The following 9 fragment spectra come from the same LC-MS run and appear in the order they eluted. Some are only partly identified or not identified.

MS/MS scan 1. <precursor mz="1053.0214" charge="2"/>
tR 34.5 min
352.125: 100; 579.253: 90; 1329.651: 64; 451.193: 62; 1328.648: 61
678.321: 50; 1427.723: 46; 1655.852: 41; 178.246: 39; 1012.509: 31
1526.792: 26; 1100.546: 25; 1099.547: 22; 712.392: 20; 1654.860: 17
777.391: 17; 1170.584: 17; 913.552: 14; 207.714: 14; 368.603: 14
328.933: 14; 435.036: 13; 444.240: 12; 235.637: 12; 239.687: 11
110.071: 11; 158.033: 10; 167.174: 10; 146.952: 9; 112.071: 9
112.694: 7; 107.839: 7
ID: no reliable match
Precursor neutral mass: 2104.028 Da

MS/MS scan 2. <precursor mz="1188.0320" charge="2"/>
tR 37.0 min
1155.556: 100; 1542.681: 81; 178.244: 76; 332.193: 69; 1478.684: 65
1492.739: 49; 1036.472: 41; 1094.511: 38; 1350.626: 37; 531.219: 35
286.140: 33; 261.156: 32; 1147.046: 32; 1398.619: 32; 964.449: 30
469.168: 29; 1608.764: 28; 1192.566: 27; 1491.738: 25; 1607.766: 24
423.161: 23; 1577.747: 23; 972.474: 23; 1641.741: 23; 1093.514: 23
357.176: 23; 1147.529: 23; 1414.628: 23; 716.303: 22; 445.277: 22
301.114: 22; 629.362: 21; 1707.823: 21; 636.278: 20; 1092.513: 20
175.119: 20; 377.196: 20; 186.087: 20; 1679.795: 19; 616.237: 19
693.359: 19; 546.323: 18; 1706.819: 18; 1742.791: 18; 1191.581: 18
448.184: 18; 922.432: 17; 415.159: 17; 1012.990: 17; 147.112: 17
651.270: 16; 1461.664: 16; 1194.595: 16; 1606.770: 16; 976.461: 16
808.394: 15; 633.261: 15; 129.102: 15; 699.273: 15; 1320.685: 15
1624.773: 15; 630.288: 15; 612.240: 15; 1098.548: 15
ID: NAN[+0.9840]GGAFTVGASYQNNDM[+15.9949]TIANK [98%]
Elemental formula: C98H151N29O38S
Calculated mass: 2374.0496 Da
Precursor neutral mass: 2374.049 Da
Residues whose order the peaks leave open: N1-A2, A6-F7, G10-A11, S12-Q14, N16-D17
Ion assignments: 129.102 [y1-H2O], 147.112 [y1], 186.087 [b2], 261.156 [y2], 301.114 [b3], 332.193 [y3], 415.159 [b5], 445.277 [y4], 469.168 [b6-NH3], 546.323 [y5], 616.237 [b7-NH3], 629.362 [y6-CH4SO], 633.261 [b7], 693.359 [y6], 716.303 [b8-H2O], 922.432 [y8], 972.474 [y9-CH4SO], 1036.472 [y9], 1350.626 [y12-CH4SO], 1414.628 [y12], 1478.684 [y14-CH4SO], 1542.681 [y14], 1577.747 [y15-CH4SO], 1641.741 [y15], 1742.791 [y16]

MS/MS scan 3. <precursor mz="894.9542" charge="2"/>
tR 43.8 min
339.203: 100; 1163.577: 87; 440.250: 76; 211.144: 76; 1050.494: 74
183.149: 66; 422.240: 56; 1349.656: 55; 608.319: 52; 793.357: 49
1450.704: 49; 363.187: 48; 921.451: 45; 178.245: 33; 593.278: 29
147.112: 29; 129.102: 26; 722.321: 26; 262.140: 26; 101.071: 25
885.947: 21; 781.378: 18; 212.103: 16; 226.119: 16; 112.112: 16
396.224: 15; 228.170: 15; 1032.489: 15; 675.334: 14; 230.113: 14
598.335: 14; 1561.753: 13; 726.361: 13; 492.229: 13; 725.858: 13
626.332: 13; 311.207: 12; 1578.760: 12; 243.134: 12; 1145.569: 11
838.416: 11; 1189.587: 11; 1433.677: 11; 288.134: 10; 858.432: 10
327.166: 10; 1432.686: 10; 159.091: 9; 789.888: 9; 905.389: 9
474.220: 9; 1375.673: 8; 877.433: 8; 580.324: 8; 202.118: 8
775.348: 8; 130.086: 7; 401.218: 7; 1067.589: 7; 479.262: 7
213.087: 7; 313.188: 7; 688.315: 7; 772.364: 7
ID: [+26.0157]-LAQTWIEKAETETDK [90%]
Calculated mass: 1787.8941 Da
Precursor neutral mass: 1787.894 Da
Residues whose order the peaks leave open: L1-A2
Ion assignments: 101.071 [imm Q], 112.112 [a1], 129.102 [y1-H2O], 130.086 [y1-NH3], 147.112 [y1], 159.091 [imm W], 183.149 [a2], 202.118 [internal-QT-CO], 211.144 [b2], 212.103 [internal-QT-H2O], 230.113 [internal-QT], 243.134 [internal-IE], 262.140 [y2], 288.134 [internal-TW], 311.207 [a3], 339.203 [b3], 363.187 [y3], 401.218 [internal-TWI], 422.240 [b4-H2O], 440.250 [b4], 474.220 [y4-H2O], 492.229 [y4], 593.278 [y5], 598.335 [a5], 608.319 [b5-H2O], 626.332 [b5], 675.334 [y11 2+], 722.321 [y6], 725.858 [y12 2+], 726.361 [y12 2+ M+1], 775.348 [y7-H2O], 781.378 [y13-NH3 2+], 789.888 [y13 2+], 793.357 [y7], 885.947 [parent-H2O 2+], 921.451 [y8], 1032.489 [y9-H2O], 1050.494 [y9], 1067.589 [b9], 1145.569 [y10-H2O], 1163.577 [y10], 1349.656 [y11], 1432.686 [y12-H2O], 1433.677 [y12-NH3], 1450.704 [y12], 1578.760 [y13]

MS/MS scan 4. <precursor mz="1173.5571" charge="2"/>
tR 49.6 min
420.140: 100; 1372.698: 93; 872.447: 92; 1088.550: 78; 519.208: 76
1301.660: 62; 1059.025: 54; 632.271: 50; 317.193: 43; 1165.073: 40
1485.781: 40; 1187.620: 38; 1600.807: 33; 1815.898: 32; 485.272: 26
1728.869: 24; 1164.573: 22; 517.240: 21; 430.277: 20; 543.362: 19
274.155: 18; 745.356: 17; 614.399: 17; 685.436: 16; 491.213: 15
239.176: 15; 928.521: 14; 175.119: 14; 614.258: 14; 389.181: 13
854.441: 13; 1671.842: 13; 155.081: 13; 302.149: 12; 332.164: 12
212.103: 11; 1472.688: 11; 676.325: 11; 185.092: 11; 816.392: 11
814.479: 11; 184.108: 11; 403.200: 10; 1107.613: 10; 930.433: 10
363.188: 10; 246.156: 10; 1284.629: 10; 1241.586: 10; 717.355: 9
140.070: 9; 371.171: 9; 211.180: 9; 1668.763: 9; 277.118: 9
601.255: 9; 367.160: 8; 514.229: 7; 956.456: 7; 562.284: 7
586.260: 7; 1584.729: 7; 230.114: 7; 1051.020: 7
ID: [+26.0157]-DYDVLIEGNTDNVPVNAQSEK [40%]
Precursor neutral mass: 2345.100 Da
Ion assignments: 277.118 [a2], 363.188 [y3], 420.140 [b3], 491.213 [a4], 519.208 [b4], 562.284 [y5], 676.325 [y6], 854.441 [y8-H2O], 872.447 [y8], 1472.688 [y14]

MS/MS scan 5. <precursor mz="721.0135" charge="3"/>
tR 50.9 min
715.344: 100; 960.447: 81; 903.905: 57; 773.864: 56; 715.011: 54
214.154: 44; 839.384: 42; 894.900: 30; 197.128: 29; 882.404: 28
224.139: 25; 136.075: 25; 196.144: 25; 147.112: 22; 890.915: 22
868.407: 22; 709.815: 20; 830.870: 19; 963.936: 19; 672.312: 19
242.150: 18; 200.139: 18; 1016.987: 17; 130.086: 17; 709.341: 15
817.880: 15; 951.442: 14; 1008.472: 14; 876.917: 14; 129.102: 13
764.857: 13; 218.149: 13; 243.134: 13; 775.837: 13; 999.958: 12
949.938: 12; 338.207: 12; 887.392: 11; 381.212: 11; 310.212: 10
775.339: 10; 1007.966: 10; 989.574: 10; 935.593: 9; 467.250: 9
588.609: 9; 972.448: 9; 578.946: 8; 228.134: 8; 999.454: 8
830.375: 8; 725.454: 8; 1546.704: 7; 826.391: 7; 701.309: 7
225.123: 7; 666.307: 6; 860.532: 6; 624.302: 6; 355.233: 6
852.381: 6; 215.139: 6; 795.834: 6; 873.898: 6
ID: QLIEMPALNYQVVNEYAK, carrying a calcium ion in place of two protons (+37.947 Da) at an undetermined site [40%]
Precursor neutral mass: 2160.019 Da
Ion assignments: 129.102 [y1-H2O], 130.086 [y1-NH3], 136.075 [imm Y], 147.112 [y1], 200.139 [y2-H2O], 214.154 [a2], 215.139 [internal-IE-CO], 218.149 [y2], 224.139 [b2-H2O], 225.123 [b2-NH3], 228.134 [internal-LN], 242.150 [b2], 243.134 [internal-IE], 338.207 [b3-NH3], 355.233 [b3], 381.212 [y3], 467.250 [b4-NH3], 715.011 [parent-H2O 3+], 715.344 [parent-NH3 3+], 764.857 [y13-H2O 2+], 773.864 [y13 2+], 830.375 [y14-H2O 2+], 830.870 [y14-NH3 2+], 839.384 [y14 2+], 894.900 [y15-H2O 2+], 903.905 [y15 2+], 951.442 [y16-H2O 2+], 960.447 [y16 2+], 1008.472 [y17-NH3 2+], 1016.987 [y17 2+], 1546.704 [y13]

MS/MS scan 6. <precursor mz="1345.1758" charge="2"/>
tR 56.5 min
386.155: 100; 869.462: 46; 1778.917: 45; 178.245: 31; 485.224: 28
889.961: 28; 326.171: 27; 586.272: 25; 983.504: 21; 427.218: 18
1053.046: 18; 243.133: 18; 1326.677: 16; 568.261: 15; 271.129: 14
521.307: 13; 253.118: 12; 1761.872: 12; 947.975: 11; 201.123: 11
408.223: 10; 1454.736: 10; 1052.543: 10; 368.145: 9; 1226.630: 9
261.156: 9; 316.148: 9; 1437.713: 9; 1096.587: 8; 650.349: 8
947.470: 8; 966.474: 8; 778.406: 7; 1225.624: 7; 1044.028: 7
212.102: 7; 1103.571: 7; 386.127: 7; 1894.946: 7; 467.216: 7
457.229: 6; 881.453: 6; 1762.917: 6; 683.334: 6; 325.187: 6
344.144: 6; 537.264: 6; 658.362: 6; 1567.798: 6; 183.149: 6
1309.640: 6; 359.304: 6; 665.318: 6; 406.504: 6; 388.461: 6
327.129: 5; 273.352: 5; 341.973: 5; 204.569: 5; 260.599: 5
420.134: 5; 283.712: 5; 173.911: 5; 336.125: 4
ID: [+42.0106]-DLDVTPIDPNLQTEINPNHLFNK [85%]
Elemental formula: C119H185N31O40
Calculated mass: 2688.3395 Da
Precursor neutral mass: 2688.337 Da
Residues whose order the peaks leave open: D1-L2, P6-I7, P9-L11, P17-N18, N22-K23
Ion assignments: 201.123 [internal-VT], 212.102 [internal-PN], 243.133 [a2], 253.118 [b2-H2O], 261.156 [y2], 271.129 [b2], 316.148 [internal-DVT], 325.187 [internal-PNL], 326.171 [internal-PID], 327.129 [internal-DPN], 368.145 [b3-H2O], 386.155 [b3], 408.223 [y3], 427.218 [internal-TPID], 457.229 [a4], 467.216 [b4-H2O], 485.224 [b4], 521.307 [y4], 537.264 [internal-PIDPN], 568.261 [b5-H2O], 586.272 [b5], 650.349 [internal-PIDPNL], 658.362 [y5], 665.318 [b6-H2O], 683.334 [internal-PNLQTE], 869.462 [y7], 881.453 [y15-NH3 2+], 889.961 [y15 2+], 947.470 [y16 2+], 947.975 [y16 2+ M+1], 966.474 [y8-NH3], 983.504 [y8], 1044.028 [y18-NH3 2+], 1052.543 [y18 2+], 1053.046 [y18 2+ M+1], 1096.587 [y9], 1225.624 [y10], 1226.630 [y10 M+1], 1309.640 [y11-NH3], 1326.677 [y11], 1437.713 [y12-NH3], 1454.736 [y12], 1778.917 [y15]

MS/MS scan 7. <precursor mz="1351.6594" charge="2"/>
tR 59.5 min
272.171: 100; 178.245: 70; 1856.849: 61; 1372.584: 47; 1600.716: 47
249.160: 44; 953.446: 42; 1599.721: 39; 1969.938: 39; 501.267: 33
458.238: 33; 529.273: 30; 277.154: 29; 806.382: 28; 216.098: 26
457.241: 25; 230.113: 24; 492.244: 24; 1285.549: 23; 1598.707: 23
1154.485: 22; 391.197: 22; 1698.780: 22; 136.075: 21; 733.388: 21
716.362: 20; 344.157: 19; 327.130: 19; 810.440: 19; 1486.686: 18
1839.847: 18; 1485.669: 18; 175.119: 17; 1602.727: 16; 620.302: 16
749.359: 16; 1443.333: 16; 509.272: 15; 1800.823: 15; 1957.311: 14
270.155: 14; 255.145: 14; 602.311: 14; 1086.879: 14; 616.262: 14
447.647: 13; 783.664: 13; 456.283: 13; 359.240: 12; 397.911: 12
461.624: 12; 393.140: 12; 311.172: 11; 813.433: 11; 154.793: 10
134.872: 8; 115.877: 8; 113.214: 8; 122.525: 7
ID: YINTQLLGTVNLSNW[+31.9898]FGGYAGEPR [90%]
Elemental formula: C122H180N32O38
Calculated mass: 2701.3136 Da
Precursor neutral mass: 2701.304 Da
Residues whose order the peaks leave open: Y1-I2, G8-T9, N14-W15, G18-Y19, G21-E22
Ion assignments: 136.075 [imm Y], 175.119 [y1], 216.098 [internal-NT], 230.113 [internal-TQ], 249.160 [a2], 255.145 [y2-NH3], 272.171 [y2], 277.154 [b2], 344.157 [internal-NTQ], 391.197 [b3], 456.283 [internal-TQLL], 457.241 [internal-INTQ], 458.238 [y4], 492.244 [b4], 529.273 [y5], 620.302 [b5], 716.362 [b6-NH3], 733.388 [b6], 749.359 [y7], 806.382 [y8], 953.446 [y9], 1154.485 [y10-NH3], 1285.549 [y11], 1372.584 [y12], 1485.669 [y13], 1599.721 [y14], 1600.716 [y14 M+1], 1698.780 [y15], 1856.849 [y17], 1969.938 [y18]

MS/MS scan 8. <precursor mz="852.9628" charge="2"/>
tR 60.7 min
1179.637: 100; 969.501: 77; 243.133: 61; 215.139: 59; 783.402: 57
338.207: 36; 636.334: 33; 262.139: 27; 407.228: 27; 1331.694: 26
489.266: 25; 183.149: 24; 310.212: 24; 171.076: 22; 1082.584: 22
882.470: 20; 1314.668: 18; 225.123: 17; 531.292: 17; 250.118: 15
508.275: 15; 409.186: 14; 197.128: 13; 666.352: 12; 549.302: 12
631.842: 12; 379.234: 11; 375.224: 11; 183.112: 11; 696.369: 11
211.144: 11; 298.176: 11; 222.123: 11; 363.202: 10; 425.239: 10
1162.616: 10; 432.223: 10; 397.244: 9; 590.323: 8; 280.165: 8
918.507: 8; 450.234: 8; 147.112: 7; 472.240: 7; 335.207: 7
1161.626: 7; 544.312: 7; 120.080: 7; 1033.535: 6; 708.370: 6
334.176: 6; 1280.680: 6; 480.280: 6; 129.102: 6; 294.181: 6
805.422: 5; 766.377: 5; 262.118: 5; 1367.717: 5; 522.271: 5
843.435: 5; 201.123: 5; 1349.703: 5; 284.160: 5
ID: [-18.0106]-ELISTPISVFFNIDK [60%]
Precursor neutral mass: 1703.911 Da
Ion assignments: 120.080 [imm F], 129.102 [y1-H2O], 147.112 [y1], 183.112 [internal-IS-H2O], 183.149 [internal-PI-CO], 197.128 [a2], 201.123 [internal-IS], 211.144 [internal-PI], 225.123 [b2], 262.118 [internal-FN], 262.139 [y2], 280.165 [internal-PIS-H2O], 298.176 [internal-PIS], 310.212 [a3], 334.176 [internal-SVF], 338.207 [b3], 375.224 [y3], 397.244 [a4], 407.228 [b4-H2O], 409.186 [internal-FFN], 425.239 [b4], 472.240 [y4-NH3], 489.266 [y4], 508.275 [b5-H2O], 522.271 [internal-FFNI], 544.312 [internal-PISVF], 590.323 [y10 2+], 631.842 [y11-H2O 2+], 636.334 [y5], 766.377 [y6-NH3], 783.402 [y6], 882.470 [y7], 969.501 [y8], 1082.584 [y9], 1161.626 [y10-H2O], 1162.616 [y10-NH3], 1179.637 [y10], 1280.680 [y11], 1349.703 [y12-H2O], 1367.717 [y12]

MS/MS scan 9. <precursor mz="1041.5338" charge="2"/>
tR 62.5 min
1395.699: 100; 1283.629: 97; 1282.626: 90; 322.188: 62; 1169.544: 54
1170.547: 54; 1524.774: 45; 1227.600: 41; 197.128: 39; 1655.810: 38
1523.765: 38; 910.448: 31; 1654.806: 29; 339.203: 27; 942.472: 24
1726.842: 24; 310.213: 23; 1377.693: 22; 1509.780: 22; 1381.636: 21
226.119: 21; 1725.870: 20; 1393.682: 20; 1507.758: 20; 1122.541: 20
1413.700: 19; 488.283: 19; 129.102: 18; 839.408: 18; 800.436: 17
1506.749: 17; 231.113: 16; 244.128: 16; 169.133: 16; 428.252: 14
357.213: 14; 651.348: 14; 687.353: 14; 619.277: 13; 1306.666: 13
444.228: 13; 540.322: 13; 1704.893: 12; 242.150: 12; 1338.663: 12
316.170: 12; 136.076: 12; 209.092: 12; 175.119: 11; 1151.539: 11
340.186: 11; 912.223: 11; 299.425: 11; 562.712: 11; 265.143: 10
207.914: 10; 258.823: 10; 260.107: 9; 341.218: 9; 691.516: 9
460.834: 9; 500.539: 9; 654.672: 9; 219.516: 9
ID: DKLAMQIIQMAGMYLGE[+14.0157]R [85%]
Elemental formula: C90H152N24O26S3
Calculated mass: 2081.0472 Da
Precursor neutral mass: 2081.053 Da
Residues whose order the peaks leave open: D1-K2, Q9-M10, G12-M13, L15-E17
Ion assignments: 136.076 [imm Y], 175.119 [y1], 226.119 [b2-H2O], 242.150 [internal-QI], 244.128 [b2], 260.107 [internal-MQ], 316.170 [internal-LAM], 339.203 [b3-H2O], 340.186 [b3-NH3], 357.213 [b3], 428.252 [b4], 444.228 [internal-LAMQ], 488.283 [y4], 651.348 [y5], 687.353 [b6], 800.436 [b7], 839.408 [y7], 910.448 [y8], 1151.539 [y10-H2O], 1169.544 [y10], 1170.547 [y10 M+1], 1282.626 [y11], 1283.629 [b12-NH3], 1377.693 [y12-H2O], 1395.699 [y12], 1413.700 [b13-H2O], 1506.749 [y13-NH3], 1507.758 [y13-NH3 M+1], 1523.765 [y13], 1524.774 [y13 M+1], 1654.806 [y14], 1655.810 [y14 M+1], 1725.870 [y15]

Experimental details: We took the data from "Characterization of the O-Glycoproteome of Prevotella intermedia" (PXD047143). The sample was prepared from Prevotella intermedia ATCC 25611 = DSM 20706. Prevotella intermedia was fractionated into membrane, soluble, detergent-extracted inner membrane and outer membrane vesicle samples to characterise its O-glycoproteome. Some membrane and vesicle samples were partially deglycosylated with trifluoromethanesulfonic acid. Proteins were separated by SDS-PAGE into 12 gel segments, digested and analysed by LC-MS/MS. Sample conditions: strain: ATCC 25611. The peptides come from proteins digested with trypsin. Measured on Orbitrap Fusion Lumos.